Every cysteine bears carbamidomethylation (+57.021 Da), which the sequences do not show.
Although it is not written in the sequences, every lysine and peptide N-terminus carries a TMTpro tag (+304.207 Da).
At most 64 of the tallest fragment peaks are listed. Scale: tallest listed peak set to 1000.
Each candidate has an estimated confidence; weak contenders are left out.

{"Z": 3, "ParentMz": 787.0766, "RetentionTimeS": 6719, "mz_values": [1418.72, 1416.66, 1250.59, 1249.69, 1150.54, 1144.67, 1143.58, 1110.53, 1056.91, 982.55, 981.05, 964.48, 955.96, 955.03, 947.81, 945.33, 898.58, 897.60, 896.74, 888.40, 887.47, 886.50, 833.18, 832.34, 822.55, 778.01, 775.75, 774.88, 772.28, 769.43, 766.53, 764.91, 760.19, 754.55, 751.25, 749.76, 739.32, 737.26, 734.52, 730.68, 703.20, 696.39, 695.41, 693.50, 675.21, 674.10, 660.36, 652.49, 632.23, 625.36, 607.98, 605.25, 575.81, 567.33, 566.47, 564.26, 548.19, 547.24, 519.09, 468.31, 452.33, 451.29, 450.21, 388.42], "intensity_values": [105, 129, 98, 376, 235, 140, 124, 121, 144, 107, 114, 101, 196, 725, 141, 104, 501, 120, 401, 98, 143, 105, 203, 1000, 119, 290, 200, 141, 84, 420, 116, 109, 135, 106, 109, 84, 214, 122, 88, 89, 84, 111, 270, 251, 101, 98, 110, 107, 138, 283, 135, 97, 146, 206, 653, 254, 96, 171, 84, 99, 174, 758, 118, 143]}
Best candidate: CLQEESVVQCEELK
ID confidence: 0.99
Mods: only the fixed ones | Explained intensity: 38% | Bonds covered: 8 of 13 | Protein match: GRIP and coiled-coil domain-containing protein 2 (GCC2, Q8IWJ2) | Residues: 817-830 | Protein's organism: Homo sapiens
Identified fragments:
451.29  y1
564.26  y2
693.50  y3
822.55  y4
982.55  y5
1110.53  y6
605.25  y7²⁺
964.48  b5
1150.54  b7
575.81  b7²⁺
1249.69  b8
625.36  b8²⁺
769.43  b10²⁺
898.58  b12²⁺
955.03  b13²⁺
452.33  y1 isotope
1250.59  b8 isotope

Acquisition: Sample from Homo sapiens. Conditions of this sample: strain: HEK293A; material: cells; extract: streptavidin pulldown of biotinylated proteins; multiplexed conditions: Galphaq(Q209L)-TurboID, Galphaq(wild type)-TurboID, TurboID-CaaX control. Protein digestion was performed with trypsin. The spectra come from Orbitrap Fusion, and fragmentation was by CID. Expect fragment mass errors of up to 0.5 m/z.